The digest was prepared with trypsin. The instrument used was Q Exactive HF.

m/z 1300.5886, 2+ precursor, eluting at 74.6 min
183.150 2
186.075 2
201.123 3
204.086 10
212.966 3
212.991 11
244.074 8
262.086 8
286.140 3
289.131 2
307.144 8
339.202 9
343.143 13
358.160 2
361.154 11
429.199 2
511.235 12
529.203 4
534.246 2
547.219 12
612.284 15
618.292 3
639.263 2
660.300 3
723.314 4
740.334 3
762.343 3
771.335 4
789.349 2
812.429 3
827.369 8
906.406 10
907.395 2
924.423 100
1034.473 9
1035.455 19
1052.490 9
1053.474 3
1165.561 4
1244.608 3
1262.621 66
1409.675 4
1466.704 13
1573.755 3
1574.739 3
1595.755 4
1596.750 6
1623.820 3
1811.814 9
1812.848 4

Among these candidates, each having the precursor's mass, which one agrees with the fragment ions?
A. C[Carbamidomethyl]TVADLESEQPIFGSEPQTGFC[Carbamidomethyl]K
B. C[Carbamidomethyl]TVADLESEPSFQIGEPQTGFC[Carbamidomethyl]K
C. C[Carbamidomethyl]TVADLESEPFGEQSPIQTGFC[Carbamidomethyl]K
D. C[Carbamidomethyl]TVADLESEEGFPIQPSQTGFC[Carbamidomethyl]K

(D)
Matched b and y ions: 13 for A, 12 for B, 13 for C and 19 for D.

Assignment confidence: 99%
Fragment annotation: 201.123 [TV internal], 244.074 [b2-H2O], 262.086 [b2], 286.140 [VAD internal], 289.131 [y2-H2O], 307.144 [y2], 339.202 [PIQ internal], 343.143 [b3-H2O], 358.160 [DLE internal], 361.154 [b3], 429.199 [ADLE internal], 511.235 [y4], 529.203 [b5-H2O], 547.219 [b5], 612.284 [y5], 618.292 [PSQTGF internal], 660.300 [b6], 723.314 [y6-NH3], 740.334 [y6], 771.335 [b7-H2O], 789.349 [b7], 827.369 [y7], 906.406 [y16++], 907.395 [y8-NH3], 924.423 [y8], 1034.473 [y9-H2O], 1035.455 [y9-NH3], 1052.490 [y9], 1165.561 [y10], 1244.608 [y11-H2O], 1262.621 [y11], 1409.675 [y12], 1466.704 [y13], 1595.755 [y14], 1596.750 [y14 M+1], 1811.814 [y16]